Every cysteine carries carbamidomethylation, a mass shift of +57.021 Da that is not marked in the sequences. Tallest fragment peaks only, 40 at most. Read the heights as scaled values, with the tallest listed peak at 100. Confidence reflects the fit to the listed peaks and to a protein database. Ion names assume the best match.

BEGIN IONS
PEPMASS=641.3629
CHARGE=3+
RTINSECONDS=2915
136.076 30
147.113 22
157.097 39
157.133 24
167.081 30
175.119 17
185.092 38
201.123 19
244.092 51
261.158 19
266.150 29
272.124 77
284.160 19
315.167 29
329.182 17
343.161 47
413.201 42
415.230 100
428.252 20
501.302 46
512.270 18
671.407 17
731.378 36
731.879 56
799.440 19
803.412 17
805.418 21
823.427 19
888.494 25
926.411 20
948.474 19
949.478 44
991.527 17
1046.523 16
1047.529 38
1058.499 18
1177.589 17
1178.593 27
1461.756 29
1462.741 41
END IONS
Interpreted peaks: y1 147.11, y4 501.30, y6 671.41, b8-18 805.42, b8 823.43, b17^2+ 888.49, b10 991.53
Candidates:
1. VSVHLEASPAFLAVPEKK: 90%
Modifications: none
Chemical formula: C89H144N22O25
Calculated monoisotopic mass: 1921.0673 Da
Mass error: -0.2 ppm
Share of listed intensity explained: 14%
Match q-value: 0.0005
Neutral mass: 1921.067 Da
Order not shown by the fragments: V1-S8, P9-A10, F11-L12, A13-V14, P15-K17

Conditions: Organism of origin: Ovis aries. Washed sperm lysed in urea buffer, acetone-precipitated, reduced with DTT, alkylated with iodoacetamide, trypsin digested, C18 desalted; nano-UHPLC C18 with 170 min gradient, Q Exactive Plus, positive-mode DDA top-20 HCD, technical duplicates. Experimental condition: strain: hair sheep. Protease used: trypsin. Note that the instrument was Q Exactive Plus.